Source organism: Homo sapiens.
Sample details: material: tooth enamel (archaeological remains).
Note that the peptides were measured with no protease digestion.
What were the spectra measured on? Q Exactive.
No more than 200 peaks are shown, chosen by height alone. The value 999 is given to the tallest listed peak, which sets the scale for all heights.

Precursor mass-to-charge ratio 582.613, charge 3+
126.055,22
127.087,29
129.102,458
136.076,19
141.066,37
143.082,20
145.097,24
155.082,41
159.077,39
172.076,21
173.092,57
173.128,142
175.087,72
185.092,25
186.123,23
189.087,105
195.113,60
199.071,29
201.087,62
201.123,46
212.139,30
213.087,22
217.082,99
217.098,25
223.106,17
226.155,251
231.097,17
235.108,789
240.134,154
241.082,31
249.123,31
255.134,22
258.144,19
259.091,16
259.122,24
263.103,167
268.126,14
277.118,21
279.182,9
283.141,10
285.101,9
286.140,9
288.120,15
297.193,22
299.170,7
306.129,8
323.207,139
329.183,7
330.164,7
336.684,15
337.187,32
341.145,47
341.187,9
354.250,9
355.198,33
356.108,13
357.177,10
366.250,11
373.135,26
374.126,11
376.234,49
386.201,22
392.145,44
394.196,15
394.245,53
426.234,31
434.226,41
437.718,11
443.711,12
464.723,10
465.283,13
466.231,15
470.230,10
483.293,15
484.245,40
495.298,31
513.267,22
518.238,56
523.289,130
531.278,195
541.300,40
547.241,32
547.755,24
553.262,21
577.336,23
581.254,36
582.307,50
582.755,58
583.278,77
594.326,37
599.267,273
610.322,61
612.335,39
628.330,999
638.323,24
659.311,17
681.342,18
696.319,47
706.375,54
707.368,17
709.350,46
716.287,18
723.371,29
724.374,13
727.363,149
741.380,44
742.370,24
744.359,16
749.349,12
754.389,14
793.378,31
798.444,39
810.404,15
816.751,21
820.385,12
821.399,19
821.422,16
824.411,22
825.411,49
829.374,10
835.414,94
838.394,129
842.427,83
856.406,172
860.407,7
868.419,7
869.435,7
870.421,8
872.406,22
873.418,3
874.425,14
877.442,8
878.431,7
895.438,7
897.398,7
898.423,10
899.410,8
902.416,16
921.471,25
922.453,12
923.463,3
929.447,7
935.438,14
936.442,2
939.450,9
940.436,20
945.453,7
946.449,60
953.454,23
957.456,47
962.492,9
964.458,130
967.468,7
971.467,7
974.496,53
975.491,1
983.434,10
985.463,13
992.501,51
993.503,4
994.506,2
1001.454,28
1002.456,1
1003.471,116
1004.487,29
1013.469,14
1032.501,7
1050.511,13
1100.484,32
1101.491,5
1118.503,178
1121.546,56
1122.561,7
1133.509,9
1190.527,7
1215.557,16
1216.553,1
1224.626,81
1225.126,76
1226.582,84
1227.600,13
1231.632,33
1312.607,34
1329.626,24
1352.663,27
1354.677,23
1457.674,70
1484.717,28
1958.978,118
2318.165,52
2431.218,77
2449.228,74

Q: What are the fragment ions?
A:
y3 +AES	306.129
y4 +K	434.226
y5 +P	531.278
y6 +P	628.330
y8 +ED	872.406
y9 +E	1001.454
y11 +PK	1226.582
y12 +K	1354.677
y13++ +E	742.370
b2 +DF	263.103
b3 +E	392.145
b7	874.425
b7++	437.718
b8 +E	1003.471
b9 +D	1118.503
b10 +P	1215.557
b11 +P	1312.607
y2-H2O	217.082
y3-H2O	288.120
y5-H2O	513.267
y6-H2O	610.322
y9-H2O	983.434
b8-H2O	985.463
b9-H2O	1100.484
b10-H2O++	599.267
a2	235.108
p++	873.418
AE-CO internal	173.092
DP-CO internal	185.092
PP internal	195.113
AE internal	201.087
DP internal	213.087
KP internal	226.155
EE-CO internal	231.097
EK-H2O internal	240.134
EE-H2O internal	241.082
FE-CO internal	249.123
EK internal	258.144
EE internal	259.091
FE internal	277.118
PKA internal	297.193
PPK internal	323.207
KAE internal	329.183
EKP-H2O internal	337.187
KPK internal	354.250
EKP internal	355.198
PPKA internal	394.245
PKAE internal	426.234
EKPK internal	483.293
PPKAE internal	523.289
PKEEDP internal	696.319
y9 M+1	1002.456
b9-H2O M+1	1101.491
b10 M+1	1216.553

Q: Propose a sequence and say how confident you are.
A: DFEKPKEEDPPKAES 99%

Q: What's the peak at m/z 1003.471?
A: The signal at m/z 1003.471 is annotated b8: the first 8 residues (DFEKPKEE), charge 1+.

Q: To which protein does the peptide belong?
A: Enamelin (ENAM, Q9NRM1), residues 223 to 237.

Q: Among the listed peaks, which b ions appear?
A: b2, b3, b7, b8, b9, b10 and b11.